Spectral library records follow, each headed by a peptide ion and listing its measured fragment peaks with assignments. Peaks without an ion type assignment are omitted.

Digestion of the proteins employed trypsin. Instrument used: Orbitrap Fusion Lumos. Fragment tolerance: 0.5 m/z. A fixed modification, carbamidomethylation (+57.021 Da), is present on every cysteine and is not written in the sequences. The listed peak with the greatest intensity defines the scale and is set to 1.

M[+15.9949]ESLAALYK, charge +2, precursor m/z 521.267
129.2|0.27 "y1-18"
136.1|0.41 "immonium Y"
147.2|0.53 "y1"
249.2|0.61 "a2"
259.1|0.27 "b2-18"
277.2|0.49 "b2"
292.2|0.11 "y2-18"
310.3|0.85 "y2"
346.2|0.11 "b3-18"
364.2|0.17 "b3"
423.3|0.37 "y3"
494.4|0.45 "y4"
512.5|0.30 "p-18(2+)"
565.3|0.68 "y5"
678.5|0.39 "y6"
765.5|1.00 "y7"
894.5|0.25 "y8"
Certainty: 0.99

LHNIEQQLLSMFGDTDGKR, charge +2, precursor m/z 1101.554
110.1|0.21 "immonium H"
175.1|0.50 "y1"
223.2|0.19 "a2"
251.1|1.00 "b2"
360.2|0.76 "y3"
361.3|0.16 "y3 iso1"
365.1|0.87 "b3"
366.2|0.20 "b3 iso1"
450.4|0.16 "a4"
478.3|0.21 "b4"
576.3|0.44 "y5"
577.3|0.13 "y5 iso1"
607.3|0.29 "b5"
608.2|0.15 "b5 iso1"
748.3|0.18 "y7"
863.4|0.26 "b7"
895.4|0.20 "y8"
976.7|0.25 "y17(2+) or b8"
1113.5|0.24 "y10"
1226.6|0.20 "y11"
Certainty: 0.99